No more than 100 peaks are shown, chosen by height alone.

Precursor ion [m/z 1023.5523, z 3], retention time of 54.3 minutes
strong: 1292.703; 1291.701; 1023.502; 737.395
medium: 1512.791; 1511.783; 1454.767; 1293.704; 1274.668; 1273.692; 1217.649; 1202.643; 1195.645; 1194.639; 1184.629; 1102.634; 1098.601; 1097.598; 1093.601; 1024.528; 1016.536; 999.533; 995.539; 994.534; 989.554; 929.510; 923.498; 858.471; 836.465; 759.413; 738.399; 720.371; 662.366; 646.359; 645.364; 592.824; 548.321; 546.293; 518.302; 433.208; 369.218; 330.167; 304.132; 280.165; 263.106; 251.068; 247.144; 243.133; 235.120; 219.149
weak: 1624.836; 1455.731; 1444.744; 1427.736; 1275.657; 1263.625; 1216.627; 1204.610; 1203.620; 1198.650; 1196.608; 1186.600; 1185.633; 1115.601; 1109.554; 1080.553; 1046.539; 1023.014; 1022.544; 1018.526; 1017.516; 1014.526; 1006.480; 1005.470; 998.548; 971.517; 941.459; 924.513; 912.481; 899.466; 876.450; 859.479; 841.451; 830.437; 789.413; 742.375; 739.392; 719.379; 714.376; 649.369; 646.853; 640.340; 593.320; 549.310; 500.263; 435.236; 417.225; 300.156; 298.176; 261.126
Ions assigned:
219.149	a2
235.120	internal-PH
243.133	internal-LE
247.144	b2
261.126	internal-YP
280.165	internal-PTV-H2O
298.176	internal-PTV
300.156	internal-EGI
330.167	internal-SLE
433.208	b4
435.236	internal-PHSI
518.302	a5
546.293	b5
548.321	internal-PHSII
640.340	y6
645.364	b6
646.359	y13^2
662.366	internal-PHSIIN
719.379	y7-H2O
720.371	y7-NH3
737.395	y7
738.399	y7 isotope
742.375	b7-NH3
759.413	b7
836.465	y8
841.451	b8-NH3
858.471	b8
859.479	b8 isotope
912.481	b9-NH3
923.498	y9
929.510	b9
994.534	y10
995.539	y10 isotope
1016.536	b10
1018.526	y20-NH3^2
1093.601	y11
1097.598	b11-H2O
1098.601	b11-H2O isotope
1115.601	b11
1184.629	b12-H2O
1185.633	b12-H2O isotope
1194.639	y12
1195.645	y12 isotope
1202.643	b12
1273.692	y13-H2O
1274.668	y13-NH3
1291.701	y13
1292.703	y13 isotope
1293.704	y13 2nd isotope
1427.736	b14-NH3
1454.767	y14
1511.783	y15
1512.791	y15 isotope
Leading candidate: FVEGIVNVASVSLEIGYPTVASVPHSIING
Conf.: confident, 99%
Competing matches: none found
Formula: C140H222N34O43
Monoisotopic mass: 3067.6230 Da
Precursor error: +3.9 ppm
Share of listed intensity explained: 64%
Backbone bonds with an ion: 20 of 29
Termini: one end was not made by the enzyme
Residues the ladder does not order: F1-V2, E3-G4, L13-I15, H25-G30

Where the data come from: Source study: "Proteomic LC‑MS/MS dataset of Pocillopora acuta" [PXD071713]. Sample from Pocillopora acuta. For digestion, trypsin was used. MS2 spectra: HCD, acquired on Q Exactive HF.